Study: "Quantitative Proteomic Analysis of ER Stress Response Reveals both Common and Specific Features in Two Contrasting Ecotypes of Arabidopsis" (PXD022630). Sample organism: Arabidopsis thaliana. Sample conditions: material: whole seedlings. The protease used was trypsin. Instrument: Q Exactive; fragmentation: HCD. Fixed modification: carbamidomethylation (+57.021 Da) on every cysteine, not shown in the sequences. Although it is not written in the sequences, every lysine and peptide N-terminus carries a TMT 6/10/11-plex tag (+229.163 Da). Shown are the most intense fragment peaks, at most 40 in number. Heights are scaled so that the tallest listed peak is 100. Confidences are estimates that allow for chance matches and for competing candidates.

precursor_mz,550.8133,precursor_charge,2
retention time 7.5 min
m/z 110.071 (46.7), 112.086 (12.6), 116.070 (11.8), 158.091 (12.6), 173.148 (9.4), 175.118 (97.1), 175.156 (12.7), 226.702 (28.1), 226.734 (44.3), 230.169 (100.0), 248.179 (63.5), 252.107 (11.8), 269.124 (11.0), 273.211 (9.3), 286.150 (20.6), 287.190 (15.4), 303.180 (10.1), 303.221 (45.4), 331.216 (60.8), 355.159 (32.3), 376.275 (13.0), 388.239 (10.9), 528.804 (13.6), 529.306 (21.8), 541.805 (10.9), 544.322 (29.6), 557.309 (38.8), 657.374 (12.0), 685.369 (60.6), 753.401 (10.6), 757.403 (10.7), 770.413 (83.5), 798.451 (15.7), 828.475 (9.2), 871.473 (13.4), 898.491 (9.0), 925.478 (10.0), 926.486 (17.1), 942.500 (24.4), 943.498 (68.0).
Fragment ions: y1 (175.12); y2 (303.18); y4 (544.32); y6 (770.41); b1 (331.22); b3 (557.31); b4 (685.37); b5 (798.45); y1-NH3 (158.09); y2-NH3 (286.15); a1 (303.22); a4 (657.37); prec-H2O++ (541.81); internal PEQ (355.16); immonium R-NH3 (112.09); whole tag (230.17)
Hits:
1. TPEQIQR	medium
2. TPEQLQR	very low
Leucine and isoleucine cannot be told apart here.
Measured neutral mass: 1099.612 Da